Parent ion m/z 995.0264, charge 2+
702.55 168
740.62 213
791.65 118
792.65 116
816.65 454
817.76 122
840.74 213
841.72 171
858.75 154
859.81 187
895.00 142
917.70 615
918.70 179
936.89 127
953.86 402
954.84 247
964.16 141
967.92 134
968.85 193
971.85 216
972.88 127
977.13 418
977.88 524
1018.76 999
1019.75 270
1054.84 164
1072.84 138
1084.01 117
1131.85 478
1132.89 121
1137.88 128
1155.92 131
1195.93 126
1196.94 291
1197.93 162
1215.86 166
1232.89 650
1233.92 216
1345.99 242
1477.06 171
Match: LNTLAMLTLTTNNDAVQR
Conf.: 90%
Elemental formula: C83H145N25O29S; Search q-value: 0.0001; Order not shown by the fragments: L1-A5, N13-R18
Ions assigned:
y_6 702.55
y_7 816.65
y_8 917.70
y_9 1018.76
y_10 1131.85
y_11 1232.89
y_12 1345.99
y_13 1477.06
b_8 858.75
b_9 971.85
b_10 1072.84
y_11-NH3 1215.86
b_7-NH3 740.62
b_8-H2O 840.74
b_9-H2O 953.86
b_10-H2O 1054.84
b_11-H2O 1155.92
y_7 iso1 817.76
y_8 iso1 918.70
b_9-H2O iso1 954.84
b_9 iso1 972.88
y_9 iso1 1019.75
y_10 iso1 1132.89
y_11 iso1 1233.92

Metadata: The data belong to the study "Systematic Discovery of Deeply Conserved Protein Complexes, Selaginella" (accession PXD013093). The sample comes from Selaginella moellendorffii. The sample: run type: fraction series; material: green tissue; extract: native protein extract, size exclusion chromatography; fraction: SEC fraction 20. The sample was digested using trypsin. Acquisition instrument: Orbitrap Fusion Lumos. Fragment tolerance: 0.5 m/z.